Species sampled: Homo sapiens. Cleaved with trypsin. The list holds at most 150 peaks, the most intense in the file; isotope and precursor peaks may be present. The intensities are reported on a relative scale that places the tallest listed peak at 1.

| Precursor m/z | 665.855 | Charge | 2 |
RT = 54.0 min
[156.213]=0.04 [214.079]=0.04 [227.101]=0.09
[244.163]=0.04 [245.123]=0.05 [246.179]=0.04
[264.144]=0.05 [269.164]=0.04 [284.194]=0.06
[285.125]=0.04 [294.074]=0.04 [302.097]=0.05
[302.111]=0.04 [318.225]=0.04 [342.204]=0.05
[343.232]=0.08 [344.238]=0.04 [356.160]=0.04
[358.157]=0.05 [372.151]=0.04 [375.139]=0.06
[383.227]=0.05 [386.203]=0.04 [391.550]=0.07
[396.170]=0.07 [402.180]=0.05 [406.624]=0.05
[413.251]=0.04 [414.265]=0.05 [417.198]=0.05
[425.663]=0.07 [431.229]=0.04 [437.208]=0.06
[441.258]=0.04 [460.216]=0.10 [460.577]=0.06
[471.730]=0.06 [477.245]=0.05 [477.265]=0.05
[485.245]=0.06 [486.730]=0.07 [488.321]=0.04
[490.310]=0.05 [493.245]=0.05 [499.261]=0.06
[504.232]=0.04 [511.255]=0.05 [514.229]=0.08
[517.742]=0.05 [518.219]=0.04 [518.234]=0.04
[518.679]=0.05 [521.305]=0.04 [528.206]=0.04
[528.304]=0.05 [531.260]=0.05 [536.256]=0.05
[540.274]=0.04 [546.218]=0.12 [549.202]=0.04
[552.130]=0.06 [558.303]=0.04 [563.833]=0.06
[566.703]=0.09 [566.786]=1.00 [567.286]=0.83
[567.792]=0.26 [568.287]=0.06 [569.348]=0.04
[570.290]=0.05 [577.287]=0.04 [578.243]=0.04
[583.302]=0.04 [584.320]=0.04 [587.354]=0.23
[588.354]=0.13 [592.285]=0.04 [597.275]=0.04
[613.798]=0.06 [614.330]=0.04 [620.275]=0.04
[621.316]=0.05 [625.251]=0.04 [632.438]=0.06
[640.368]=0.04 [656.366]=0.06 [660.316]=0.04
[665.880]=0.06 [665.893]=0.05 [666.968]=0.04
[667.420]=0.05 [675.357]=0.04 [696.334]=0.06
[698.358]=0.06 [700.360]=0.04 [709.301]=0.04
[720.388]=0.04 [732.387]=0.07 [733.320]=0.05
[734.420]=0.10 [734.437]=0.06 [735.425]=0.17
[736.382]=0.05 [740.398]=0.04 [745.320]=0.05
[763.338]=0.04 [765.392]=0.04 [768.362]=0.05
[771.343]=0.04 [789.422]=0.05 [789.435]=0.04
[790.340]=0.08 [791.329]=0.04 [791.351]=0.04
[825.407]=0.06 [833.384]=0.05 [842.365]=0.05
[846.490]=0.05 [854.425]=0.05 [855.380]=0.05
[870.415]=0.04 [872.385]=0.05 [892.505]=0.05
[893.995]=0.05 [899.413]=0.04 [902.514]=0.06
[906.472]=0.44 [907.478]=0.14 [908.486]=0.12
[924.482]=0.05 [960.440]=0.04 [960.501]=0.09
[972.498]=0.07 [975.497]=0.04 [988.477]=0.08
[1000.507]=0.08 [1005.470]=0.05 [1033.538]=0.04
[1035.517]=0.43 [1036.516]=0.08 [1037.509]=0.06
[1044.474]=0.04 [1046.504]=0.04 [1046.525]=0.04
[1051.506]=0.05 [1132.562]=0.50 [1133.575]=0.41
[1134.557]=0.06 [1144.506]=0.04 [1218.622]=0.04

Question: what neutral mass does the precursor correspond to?
Multiplying (m/z − 1.00728) by 2 gives a neutral mass of 1329.695 Da.

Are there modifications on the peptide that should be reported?
No, none.

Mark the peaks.
y_10++ (566.79), y_10++ isotope (567.29), y_10 (1132.56), y_8 (906.47), y_9 (1035.52), y_10 isotope (1133.58), y_10++ 2nd isotope (567.79), y_5 (587.35), y_8 isotope (907.48), y_5 isotope (588.35), y_8 2nd isotope (908.49), internal PEGDF (546.22), y_6 (734.42), y_9 isotope (1036.52), y_3 (343.23), b_9 (988.48), internal EGD (302.10), y_2 (246.18)

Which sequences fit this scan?
VVPEGDFPFPVK (prob. 0.99)

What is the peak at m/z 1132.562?
The ion y_10 gives the peak at m/z 1132.562; it corresponds to the last 10 residues (PEGDFPFPVK), charge 1+.

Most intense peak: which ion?
The signal at m/z 566.786 is annotated y_10++: the last 10 residues (PEGDFPFPVK), charge 2+.